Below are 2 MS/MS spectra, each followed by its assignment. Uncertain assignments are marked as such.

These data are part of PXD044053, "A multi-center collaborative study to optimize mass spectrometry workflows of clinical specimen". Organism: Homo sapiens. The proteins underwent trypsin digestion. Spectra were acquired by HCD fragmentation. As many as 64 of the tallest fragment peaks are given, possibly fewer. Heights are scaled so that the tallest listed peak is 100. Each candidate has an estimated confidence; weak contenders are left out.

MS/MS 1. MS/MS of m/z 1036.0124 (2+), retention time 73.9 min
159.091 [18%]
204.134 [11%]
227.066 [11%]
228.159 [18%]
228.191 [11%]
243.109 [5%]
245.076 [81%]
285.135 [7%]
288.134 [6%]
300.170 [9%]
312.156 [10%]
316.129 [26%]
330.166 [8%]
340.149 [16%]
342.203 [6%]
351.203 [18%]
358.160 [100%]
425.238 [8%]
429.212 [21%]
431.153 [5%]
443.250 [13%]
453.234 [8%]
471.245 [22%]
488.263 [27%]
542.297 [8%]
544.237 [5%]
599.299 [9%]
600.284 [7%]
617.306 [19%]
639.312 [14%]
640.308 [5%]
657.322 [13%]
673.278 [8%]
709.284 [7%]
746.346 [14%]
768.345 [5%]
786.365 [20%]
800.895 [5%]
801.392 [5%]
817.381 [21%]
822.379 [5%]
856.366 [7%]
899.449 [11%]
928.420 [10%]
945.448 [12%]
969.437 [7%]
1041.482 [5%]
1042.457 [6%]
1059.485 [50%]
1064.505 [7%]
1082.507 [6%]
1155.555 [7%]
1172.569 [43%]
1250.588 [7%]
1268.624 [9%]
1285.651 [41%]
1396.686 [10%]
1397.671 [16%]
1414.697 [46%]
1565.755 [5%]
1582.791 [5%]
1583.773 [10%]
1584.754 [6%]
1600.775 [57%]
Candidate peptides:
* EDLIWELLNQAQ(deam)EHFGK: confident
PTMs: deamidation on Q12; Monoisotopic mass: 2070.0058 Da; Intensity explained: 86%; Bond coverage: 14 of 16; Order not shown by the fragments: E1-D2, G16-K17
Fragment ions:
159.091 [18%] W immonium
204.134 [11%] y2
227.066 [11%] b2-H2O
228.159 [18%] ?
228.191 [11%] ?
243.109 [5%] internal NQ
245.076 [81%] b2
285.135 [7%] internal HF
288.134 [6%] internal WE-CO
300.170 [9%] internal IW
312.156 [10%] ?
316.129 [26%] internal WE
330.166 [8%] a3
340.149 [16%] b3-H2O
342.203 [6%] internal DLI
351.203 [18%] y3
358.160 [100%] b3
425.238 [8%] ?
429.212 [21%] internal IWE
431.153 [5%] ?
443.250 [13%] a4
453.234 [8%] b4-H2O
471.245 [22%] b4
488.263 [27%] y4
542.297 [8%] internal LIWE
544.237 [5%] ?
599.299 [9%] y5-H2O
600.284 [7%] y5-NH3
617.306 [19%] y5
639.312 [14%] b5-H2O
640.308 [5%] ?
657.322 [13%] b5
673.278 [8%] ?
709.284 [7%] ?
746.346 [14%] y6
768.345 [5%] ?
786.365 [20%] b6
800.895 [5%] y13++
801.392 [5%] y13++ isotope
817.381 [21%] y7
822.379 [5%] ?
856.366 [7%] ?
899.449 [11%] b7
928.420 [10%] y8-NH3
945.448 [12%] y8
969.437 [7%] ?
1041.482 [5%] y9-H2O
1042.457 [6%] y9-NH3
1059.485 [50%] y9
1064.505 [7%] ?
1082.507 [6%] ?
1155.555 [7%] ?
1172.569 [43%] y10
1250.588 [7%] ?
1268.624 [9%] y11-NH3
1285.651 [41%] y11
1396.686 [10%] y12-H2O
1397.671 [16%] y12-NH3
1414.697 [46%] y12
1565.755 [5%] b13-H2O
1582.791 [5%] ?
1583.773 [10%] b13
1584.754 [6%] ?
1600.775 [57%] y13

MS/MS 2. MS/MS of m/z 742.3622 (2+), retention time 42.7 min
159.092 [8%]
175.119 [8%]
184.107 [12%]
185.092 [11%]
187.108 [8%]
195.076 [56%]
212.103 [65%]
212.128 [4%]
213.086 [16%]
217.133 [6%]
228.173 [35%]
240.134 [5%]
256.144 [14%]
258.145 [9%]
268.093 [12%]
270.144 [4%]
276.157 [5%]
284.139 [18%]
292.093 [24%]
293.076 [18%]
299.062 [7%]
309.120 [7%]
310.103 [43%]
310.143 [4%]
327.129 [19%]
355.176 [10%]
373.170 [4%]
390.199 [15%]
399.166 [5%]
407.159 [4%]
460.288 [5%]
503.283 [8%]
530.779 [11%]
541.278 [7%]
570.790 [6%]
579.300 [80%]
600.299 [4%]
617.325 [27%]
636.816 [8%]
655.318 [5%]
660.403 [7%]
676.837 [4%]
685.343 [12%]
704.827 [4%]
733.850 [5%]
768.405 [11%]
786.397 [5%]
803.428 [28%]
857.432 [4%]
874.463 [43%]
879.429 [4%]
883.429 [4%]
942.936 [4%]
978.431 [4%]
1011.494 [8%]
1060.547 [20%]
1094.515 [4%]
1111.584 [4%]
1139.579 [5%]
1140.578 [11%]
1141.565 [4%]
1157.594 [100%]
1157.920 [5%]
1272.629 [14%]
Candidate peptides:
* NPDPWAK(cm)NLNEK: leaning
Fragment ions:
159.092 [8%] W immonium
175.119 [8%] ?
184.107 [12%] a2
185.092 [11%] internal PD-CO
187.108 [8%] ?
195.076 [56%] b2-NH3
212.103 [65%] b2
212.128 [4%] ?
213.086 [16%] internal PD
217.133 [6%] ?
228.173 [35%] ?
240.134 [5%] ?
256.144 [14%] internal PW-CO
258.145 [9%] y2-H2O
268.093 [12%] ?
270.144 [4%] ?
276.157 [5%] y2
284.139 [18%] internal PW
292.093 [24%] ?
293.076 [18%] ?
299.062 [7%] ?
309.120 [7%] b3-H2O
310.103 [43%] b3-NH3
310.143 [4%] ?
327.129 [19%] b3
355.176 [10%] internal PWA
373.170 [4%] y3-NH3
390.199 [15%] y3
399.166 [5%] internal DPW
407.159 [4%] b4-NH3
460.288 [5%] ?
503.283 [8%] y4
530.779 [11%] y8++
541.278 [7%] internal PWAK(cm)
570.790 [6%] y9-NH3++
579.300 [80%] y9++
600.299 [4%] y5-NH3
617.325 [27%] y5
636.816 [8%] y10++
655.318 [5%] internal PWAK(cm)N
660.403 [7%] ?
676.837 [4%] y11-NH3++
685.343 [12%] y11++
704.827 [4%] ?
733.850 [5%] prec-NH3++
768.405 [11%] internal PWAK(cm)NL
786.397 [5%] y6-NH3
803.428 [28%] y6
857.432 [4%] y7-NH3
874.463 [43%] y7
879.429 [4%] ?
883.429 [4%] ?
942.936 [4%] ?
978.431 [4%] ?
1011.494 [8%] ?
1060.547 [20%] y8
1094.515 [4%] b9
1111.584 [4%] ?
1139.579 [5%] y9-H2O
1140.578 [11%] y9-NH3
1141.565 [4%] ?
1157.594 [100%] y9
1157.920 [5%] ?
1272.629 [14%] y10